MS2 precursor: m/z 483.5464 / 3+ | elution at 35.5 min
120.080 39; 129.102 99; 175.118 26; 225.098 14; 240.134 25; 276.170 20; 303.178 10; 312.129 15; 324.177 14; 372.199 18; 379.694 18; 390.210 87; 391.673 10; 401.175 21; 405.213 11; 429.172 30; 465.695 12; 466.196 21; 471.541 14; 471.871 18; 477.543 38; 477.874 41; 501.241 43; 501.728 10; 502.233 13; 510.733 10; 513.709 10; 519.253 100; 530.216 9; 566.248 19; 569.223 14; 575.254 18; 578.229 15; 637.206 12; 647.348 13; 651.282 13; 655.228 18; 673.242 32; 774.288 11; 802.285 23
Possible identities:
  FKEEDEKESQR plus an aluminium ion in place of three protons (+23.958 Da), site not determined	strong
Marked peaks:
mz,ion
519.253,y4
390.210,y3
501.241,y4-H2O
477.874,p-NH3+++
120.080,imm. F
477.543,p-H2O+++
673.242,b5
429.172,b3
175.118,y1
802.285,b6
401.175,a3
276.170,b2
655.228,b5-H2O
379.694,y6-H2O++
372.199,y3-H2O
578.229,y9-H2O++
324.177,y5++
647.348,y5
651.282,y10++
465.695,b7++
774.288,a6
510.733,y8++
303.178,y2
501.728,y8-H2O++
530.216,b8++

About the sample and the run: The sample: organism: Saccharomyces cerevisiae. Enzyme: trypsin. Ion dissociation was performed by HCD.